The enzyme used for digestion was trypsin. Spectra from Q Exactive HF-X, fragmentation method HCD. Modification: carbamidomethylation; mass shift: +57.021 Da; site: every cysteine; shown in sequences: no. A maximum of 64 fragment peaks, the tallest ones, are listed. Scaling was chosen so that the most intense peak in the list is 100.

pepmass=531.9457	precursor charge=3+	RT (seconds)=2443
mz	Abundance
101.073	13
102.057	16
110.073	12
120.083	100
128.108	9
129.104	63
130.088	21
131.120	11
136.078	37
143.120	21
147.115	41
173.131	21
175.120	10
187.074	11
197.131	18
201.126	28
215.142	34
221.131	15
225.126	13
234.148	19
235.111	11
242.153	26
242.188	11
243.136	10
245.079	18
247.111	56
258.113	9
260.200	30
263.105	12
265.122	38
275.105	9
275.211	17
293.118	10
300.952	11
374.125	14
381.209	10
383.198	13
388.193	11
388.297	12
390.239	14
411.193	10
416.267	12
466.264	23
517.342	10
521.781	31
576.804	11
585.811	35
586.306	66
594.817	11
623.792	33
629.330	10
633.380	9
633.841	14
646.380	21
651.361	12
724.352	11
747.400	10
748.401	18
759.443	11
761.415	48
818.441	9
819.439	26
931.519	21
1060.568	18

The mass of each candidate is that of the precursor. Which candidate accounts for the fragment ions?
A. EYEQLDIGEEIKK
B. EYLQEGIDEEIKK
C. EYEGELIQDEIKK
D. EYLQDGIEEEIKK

B
Totals of matched b and y ions: 10 for A, 13 for B, 7 for C and 10 for D.

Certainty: 0.99
Explained peaks:
  101.07 immonium Q
  102.06 a1
  129.10 y1-H2O
  130.09 y1-NH3
  136.08 immonium Y
  147.12 y1
  265.12 a2
  275.11 b2-H2O
  275.21 y2
  293.12 b2
  374.13 internal DEE
  381.21 y6++
  388.19 b3-H2O
  388.30 y3
  466.26 y8++
  517.34 y4
  521.78 y9-H2O++
  585.81 y10-H2O++
  586.31 y10-NH3++
  594.82 y10++
  646.38 y5
  651.36 y11++
  761.42 y6
  931.52 y8
  1060.57 y9